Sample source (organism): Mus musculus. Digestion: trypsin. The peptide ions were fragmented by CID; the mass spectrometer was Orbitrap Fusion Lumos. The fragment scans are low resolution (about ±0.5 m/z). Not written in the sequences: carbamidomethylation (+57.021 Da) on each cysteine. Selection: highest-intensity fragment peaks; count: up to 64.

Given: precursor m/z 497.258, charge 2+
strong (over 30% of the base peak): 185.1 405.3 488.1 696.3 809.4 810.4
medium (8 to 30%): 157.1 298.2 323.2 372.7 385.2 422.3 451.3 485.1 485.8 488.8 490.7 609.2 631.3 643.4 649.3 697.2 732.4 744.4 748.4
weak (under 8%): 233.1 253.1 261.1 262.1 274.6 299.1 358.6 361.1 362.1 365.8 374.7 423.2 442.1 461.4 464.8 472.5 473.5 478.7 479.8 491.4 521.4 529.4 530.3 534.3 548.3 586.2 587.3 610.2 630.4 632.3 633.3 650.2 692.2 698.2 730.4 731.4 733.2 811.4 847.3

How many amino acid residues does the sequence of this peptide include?
8 residues.

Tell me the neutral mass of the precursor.
992.501 Da [(m/z − 1.00728) × 2].

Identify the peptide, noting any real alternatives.
#1 AIISWM[+15.9949]EK (confident, 99%)

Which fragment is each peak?
609.2 y4; 696.3 y5; 809.4 y6; 405.3 y6++; 185.1 b2; 298.2 b3; 385.2 b4; 847.3 b7; 157.1 a2; 488.1 prec-H2O++; 610.2 y4 iso1; 697.2 y5 iso1; 810.4 y6 iso1

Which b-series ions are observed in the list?
b2, b3, b4 and b7.

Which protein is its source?
Adipocyte enhancer-binding protein 1 (Aebp1, Q640N1), residues 737 to 744.